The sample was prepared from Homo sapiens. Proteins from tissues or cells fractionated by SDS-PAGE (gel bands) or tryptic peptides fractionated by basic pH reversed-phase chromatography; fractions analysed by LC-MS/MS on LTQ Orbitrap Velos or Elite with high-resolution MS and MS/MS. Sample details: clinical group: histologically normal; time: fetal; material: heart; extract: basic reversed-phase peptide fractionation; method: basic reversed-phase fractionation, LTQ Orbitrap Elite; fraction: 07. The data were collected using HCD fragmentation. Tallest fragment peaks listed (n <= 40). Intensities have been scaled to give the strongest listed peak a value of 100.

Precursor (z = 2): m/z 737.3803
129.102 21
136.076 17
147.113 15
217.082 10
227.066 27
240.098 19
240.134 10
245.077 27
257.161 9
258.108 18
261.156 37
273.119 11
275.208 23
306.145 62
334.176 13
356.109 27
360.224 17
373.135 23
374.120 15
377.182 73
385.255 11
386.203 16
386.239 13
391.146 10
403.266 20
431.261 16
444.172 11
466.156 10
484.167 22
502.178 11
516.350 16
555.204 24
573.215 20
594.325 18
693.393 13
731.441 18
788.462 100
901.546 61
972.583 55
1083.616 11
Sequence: EDEQALGSQLQKK [99%]
Molecular formula: C61H104N18O24; Precursor error: -0.7 ppm; Protein: Myosin-7 (MYH7, P12883); Location: 1095-1107; Neutral mass: 1472.746 Da; Residues the ladder does not order: E1-D2, S8-Q9
Marked peaks: y1-H2O 129.10, y1 147.11, a2 217.08, b2-H2O 227.07, EQ-H2O internal 240.10, b2 245.08, QK internal 257.16, EQ internal 258.11, GSQ internal 273.12, y2 275.21, b3-H2O 356.11, DEQ internal 373.14, b3 374.12, y3-H2O 385.26, LGSQ internal 386.20, y3-NH3 386.24, y3 403.27, DEQA internal 444.17, b4-H2O 484.17, b4 502.18, y4 516.35, b5-H2O 555.20, b5 573.22, y6 731.44, y7 788.46, y8 901.55, y9 972.58, y10-NH3 1083.62